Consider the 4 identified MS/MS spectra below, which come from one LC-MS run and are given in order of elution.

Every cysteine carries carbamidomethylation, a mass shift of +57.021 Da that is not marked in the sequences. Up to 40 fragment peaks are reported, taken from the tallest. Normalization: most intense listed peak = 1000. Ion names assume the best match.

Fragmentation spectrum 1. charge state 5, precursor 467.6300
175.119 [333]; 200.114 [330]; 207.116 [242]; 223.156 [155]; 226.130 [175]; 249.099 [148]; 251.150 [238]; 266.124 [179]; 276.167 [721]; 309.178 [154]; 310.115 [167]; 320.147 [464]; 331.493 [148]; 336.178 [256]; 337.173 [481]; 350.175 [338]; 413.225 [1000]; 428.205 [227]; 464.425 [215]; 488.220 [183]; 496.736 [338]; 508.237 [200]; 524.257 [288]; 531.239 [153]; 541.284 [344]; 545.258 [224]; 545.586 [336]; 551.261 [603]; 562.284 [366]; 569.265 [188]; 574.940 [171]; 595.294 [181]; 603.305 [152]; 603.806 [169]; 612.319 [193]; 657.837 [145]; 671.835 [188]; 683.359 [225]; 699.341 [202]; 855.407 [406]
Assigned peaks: 175.119 is y1 | 276.167 is y2 | 413.225 is y3 | 207.116 is y3++ | 541.284 is y4 | 612.319 is y5 | 683.359 is y6 | 855.407 is y8 | 428.205 is y8++ | 496.736 is y9++ | 331.493 is y9+++ | 508.237 is y13+++ | 200.114 is b1 | 337.173 is b2 | 562.284 is b4 | 699.341 is b5 | 350.175 is b5++ | 603.305 is b9++ | 671.835 is b10++ | 551.261 is b13+++ | 574.940 is b14+++ | 524.257 is y4-NH3 | 595.294 is y5-NH3 | 488.220 is y9-NH3++ | 320.147 is b2-NH3 | 545.258 is b4-NH3 | 309.178 is a2 | 223.156 is HL-CO internal | 251.150 is HL internal | 266.124 is QH internal | 310.115 is HGD internal | 531.239 is HQQH internal | 603.806 is b9++ 13C
Best hit: (carb)-RHPQHLHQQHHGDAAQHTR
Estimated confidence: confident, 99%

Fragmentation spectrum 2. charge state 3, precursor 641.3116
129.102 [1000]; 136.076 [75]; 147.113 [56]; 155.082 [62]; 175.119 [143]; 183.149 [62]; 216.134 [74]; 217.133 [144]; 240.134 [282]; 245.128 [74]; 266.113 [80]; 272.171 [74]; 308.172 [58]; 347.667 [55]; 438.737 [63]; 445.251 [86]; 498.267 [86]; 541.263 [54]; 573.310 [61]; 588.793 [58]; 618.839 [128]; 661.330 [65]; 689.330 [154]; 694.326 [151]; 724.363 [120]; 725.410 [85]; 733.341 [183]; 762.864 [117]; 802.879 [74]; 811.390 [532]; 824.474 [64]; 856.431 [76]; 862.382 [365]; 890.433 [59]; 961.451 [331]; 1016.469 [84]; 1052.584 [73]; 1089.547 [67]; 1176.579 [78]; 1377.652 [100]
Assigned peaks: 175.119 is y1 | 445.251 is y4 | 573.310 is y5 | 733.341 is y6 | 862.382 is y7 | 961.451 is y8 | 1089.547 is y9 | 1176.579 is y10 | 588.793 is y10++ | 1377.652 is y12 | 689.330 is y12++ | 762.864 is y13++ | 811.390 is y14++ | 541.263 is y14+++ | 802.879 is y14-NH3++ | 216.134 is SK internal | 217.133 is PF-CO internal | 245.128 is PF internal | 661.330 is PFSNSK internal
Best hit: (carb)-EKPFSNSKVECQAQAR
Estimated confidence: confident, 99%

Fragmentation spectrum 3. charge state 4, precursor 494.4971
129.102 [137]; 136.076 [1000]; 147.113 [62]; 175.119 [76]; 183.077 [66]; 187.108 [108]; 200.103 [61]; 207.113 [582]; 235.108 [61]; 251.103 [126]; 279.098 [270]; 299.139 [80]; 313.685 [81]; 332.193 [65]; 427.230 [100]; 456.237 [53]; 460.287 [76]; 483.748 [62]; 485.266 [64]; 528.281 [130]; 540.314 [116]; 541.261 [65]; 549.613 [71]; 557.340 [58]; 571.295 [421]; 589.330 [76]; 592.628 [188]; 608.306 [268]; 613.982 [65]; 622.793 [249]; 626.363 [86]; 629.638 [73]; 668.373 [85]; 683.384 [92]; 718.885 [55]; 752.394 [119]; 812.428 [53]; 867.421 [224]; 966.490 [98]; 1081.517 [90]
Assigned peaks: 147.113 is y1 | 332.193 is y3 | 460.287 is y4 | 589.330 is y5 | 752.394 is y6 | 867.421 is y7 | 966.490 is y8 | 483.748 is y8++ | 1081.517 is y9 | 541.261 is y9++ | 622.793 is y10++ | 129.102 is y1-H2O | 136.076 is Y immonium
Best hit: (ac)-DLLIAYYDVDYEKNAK
Estimated confidence: confident, 99%

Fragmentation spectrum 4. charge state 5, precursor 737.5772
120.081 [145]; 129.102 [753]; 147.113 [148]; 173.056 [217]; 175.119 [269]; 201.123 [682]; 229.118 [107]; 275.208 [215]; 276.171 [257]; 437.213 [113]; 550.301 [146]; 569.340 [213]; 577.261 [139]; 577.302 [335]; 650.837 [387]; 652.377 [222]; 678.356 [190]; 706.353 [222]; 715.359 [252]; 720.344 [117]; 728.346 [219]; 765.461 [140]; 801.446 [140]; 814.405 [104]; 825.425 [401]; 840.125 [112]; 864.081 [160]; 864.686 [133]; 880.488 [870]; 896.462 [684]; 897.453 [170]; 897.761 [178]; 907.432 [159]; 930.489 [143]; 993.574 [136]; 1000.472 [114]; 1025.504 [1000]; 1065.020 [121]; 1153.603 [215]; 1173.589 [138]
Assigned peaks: 147.113 is y1 | 275.208 is y2 | 814.405 is y6 | 907.432 is y15++ | 1000.472 is y16++ | 229.118 is b2 | 569.340 is b5 | 765.461 is b7 | 880.488 is b8 | 993.574 is b9 | 129.102 is y1-H2O | 276.171 is b5-H2O++ | 201.123 is a2 | 120.081 is F immonium
Best hit: DILRAPVDITGQFEKWGEEEAELNKNFYDKK selected as M+1
Estimated confidence: fairly confident, 90%

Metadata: Species: Homo sapiens. Experimental condition: clinical group: histologically normal; time: adult; material: natural killer cells; extract: basic reversed-phase peptide fractionation; method: basic reversed-phase fractionation, LTQ Orbitrap Elite; fraction: 16. Proteins were cut into peptides with trypsin. Fragmented by HCD.